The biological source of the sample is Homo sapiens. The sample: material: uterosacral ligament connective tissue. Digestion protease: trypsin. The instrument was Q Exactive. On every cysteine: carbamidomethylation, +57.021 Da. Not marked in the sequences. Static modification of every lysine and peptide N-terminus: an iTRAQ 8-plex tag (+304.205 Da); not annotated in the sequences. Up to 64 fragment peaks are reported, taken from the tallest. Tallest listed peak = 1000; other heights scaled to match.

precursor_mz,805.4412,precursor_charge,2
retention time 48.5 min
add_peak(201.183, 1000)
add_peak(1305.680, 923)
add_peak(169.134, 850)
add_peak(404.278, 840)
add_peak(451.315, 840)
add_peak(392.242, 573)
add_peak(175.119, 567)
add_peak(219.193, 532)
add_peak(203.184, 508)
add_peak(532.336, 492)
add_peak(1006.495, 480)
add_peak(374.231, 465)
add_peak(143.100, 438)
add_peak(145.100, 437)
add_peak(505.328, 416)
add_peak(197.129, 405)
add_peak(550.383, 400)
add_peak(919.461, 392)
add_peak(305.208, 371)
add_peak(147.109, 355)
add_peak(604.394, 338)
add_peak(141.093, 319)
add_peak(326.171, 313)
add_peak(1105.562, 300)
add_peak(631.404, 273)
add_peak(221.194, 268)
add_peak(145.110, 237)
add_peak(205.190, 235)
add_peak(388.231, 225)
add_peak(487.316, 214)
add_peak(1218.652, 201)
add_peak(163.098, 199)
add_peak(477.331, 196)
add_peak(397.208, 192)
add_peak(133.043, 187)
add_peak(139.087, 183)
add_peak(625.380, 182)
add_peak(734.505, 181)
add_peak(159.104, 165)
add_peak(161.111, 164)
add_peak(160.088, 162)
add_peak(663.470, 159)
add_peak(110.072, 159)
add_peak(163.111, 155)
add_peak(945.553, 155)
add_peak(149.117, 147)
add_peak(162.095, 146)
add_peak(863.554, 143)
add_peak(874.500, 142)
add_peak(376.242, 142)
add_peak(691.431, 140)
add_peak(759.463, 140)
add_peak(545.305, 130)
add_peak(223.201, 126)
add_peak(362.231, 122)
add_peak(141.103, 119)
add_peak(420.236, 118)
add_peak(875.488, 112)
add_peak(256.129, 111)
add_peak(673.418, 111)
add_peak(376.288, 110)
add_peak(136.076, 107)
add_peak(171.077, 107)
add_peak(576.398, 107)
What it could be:
- SLVSPASFENVR, firm, 99%
Modified residues: only the fixed ones | Elemental formula: C64[13C]7H116N19[15N]O22 | Calculated mass: 1608.8778 Da | Error: -6.2 ppm | Intensity explained: 23% | Cleavages seen: 6 of 11 | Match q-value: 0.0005 | Observed mass: 1608.868 Da | Termini: one end was not made by the enzyme | Residues whose order the peaks leave open: P5-E9, N10-V11
Explained peaks: [(175.119, "y1"), (388.231, "y3"), (919.461, "y8"), (1006.495, "y9"), (1105.562, "y10"), (1218.652, "y11"), (392.242, "b1"), (505.328, "b2"), (604.394, "b3"), (691.431, "b4"), (487.316, "b2-H2O"), (673.418, "b4-H2O"), (477.331, "a2"), (576.398, "a3"), (256.129, "internal-SPA")]